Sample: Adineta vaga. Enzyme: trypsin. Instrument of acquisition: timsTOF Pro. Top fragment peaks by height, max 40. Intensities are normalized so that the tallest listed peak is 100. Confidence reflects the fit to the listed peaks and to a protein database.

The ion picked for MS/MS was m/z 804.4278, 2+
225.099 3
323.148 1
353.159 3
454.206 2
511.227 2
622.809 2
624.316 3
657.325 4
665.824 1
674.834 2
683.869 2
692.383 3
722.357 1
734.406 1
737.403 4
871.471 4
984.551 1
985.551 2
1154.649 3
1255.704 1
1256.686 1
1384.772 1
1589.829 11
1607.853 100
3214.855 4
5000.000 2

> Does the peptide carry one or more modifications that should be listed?
No modification to report.

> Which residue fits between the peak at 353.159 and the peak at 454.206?
The match is threonine (T): gap 101.047, residue mass 101.048.

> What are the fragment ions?
y7 = 734.406; y8 +H = 871.471; y9 +I = 984.551; y11 +GI = 1154.649; y12 +T = 1255.704; y13++ +Q = 692.383; b2 +SH = 225.099; b3 +Q = 353.159; b4 +T = 454.206; b5 +G = 511.227; b6 +I = 624.316; b7 +I = 737.403; b13++ = 674.834; y13-NH3++ = 683.869; b12-NH3++ = 622.809; b13-H2O++ = 665.824; parent = 1607.853

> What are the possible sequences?
SHQTGIIHSQATSIK
Reliability: almost certain

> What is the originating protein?
Ryanodine receptor (IZO911_LOCUS20996, A0A814LA03, Adineta steineri), residues 4148 to 4162 (not unique: other genes encoding it, 5).

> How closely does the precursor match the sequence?
Computed m/z 804.4286, giving -1.0 ppm error.

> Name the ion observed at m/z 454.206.
The signal at m/z 454.206 corresponds to b4, namely the first 4 residues (SHQT), charge 1+.

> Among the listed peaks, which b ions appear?
b2, b3, b4, b5, b6, b7 and b13.